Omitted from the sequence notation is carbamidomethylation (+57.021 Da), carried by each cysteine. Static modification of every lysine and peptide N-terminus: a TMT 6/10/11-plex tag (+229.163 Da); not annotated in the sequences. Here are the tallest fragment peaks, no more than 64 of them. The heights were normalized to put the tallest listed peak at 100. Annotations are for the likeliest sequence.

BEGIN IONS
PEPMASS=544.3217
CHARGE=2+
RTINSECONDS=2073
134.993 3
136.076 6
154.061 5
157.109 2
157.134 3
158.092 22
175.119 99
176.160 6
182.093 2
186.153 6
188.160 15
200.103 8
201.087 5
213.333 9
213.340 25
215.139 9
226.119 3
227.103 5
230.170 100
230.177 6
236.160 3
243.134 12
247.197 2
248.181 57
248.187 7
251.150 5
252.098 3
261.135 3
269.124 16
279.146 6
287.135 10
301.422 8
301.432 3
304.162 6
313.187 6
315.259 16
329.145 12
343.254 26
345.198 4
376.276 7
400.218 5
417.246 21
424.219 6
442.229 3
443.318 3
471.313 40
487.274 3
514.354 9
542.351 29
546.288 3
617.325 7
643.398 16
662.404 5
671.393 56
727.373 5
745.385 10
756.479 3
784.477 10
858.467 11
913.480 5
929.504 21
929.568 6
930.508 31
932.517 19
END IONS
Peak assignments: 175.119: y1 +R; 304.162: y2 +E; 417.246: y3 +L; 546.288: y4 +E; 617.325: y5 +A; 745.385: y6 +Q; 343.254: b1 +L; 471.313: b2 +Q; 542.351: b3 +A; 671.393: b4 +E; 784.477: b5 +L; 157.109: y1-H2O; 158.092: y1-NH3; 287.135: y2-NH3; 400.218: y3-NH3; 727.373: y6-H2O; 315.259: a1; 443.318: a2; 514.354: a3; 643.398: a4; 756.479: a5; 200.103: QA internal; 201.087: AE internal; 215.139: EL-CO internal; 243.134: EL internal; 329.145: QAE internal; 442.229: QAEL internal; 230.170: cleaved tag
Rank 1: LQAELER
Est. probability: 0.80
Not ruled out: IQAELER (confidence 0.20)
These differ only by I and L, which have the same mass.
Neutral mass: 1086.629 Da

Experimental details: The biological source of the sample is Mus musculus. Conditions of this sample: run type: fraction series; material: hippocampus; time: 12 months of age; extract: RIPA-insoluble fraction (8 M urea, 2% SDS); tmt mix: wild type and N40K transgenic; fraction: 33. Cleaved with trypsin. Instrument and fragmentation method: Q Exactive HF, HCD.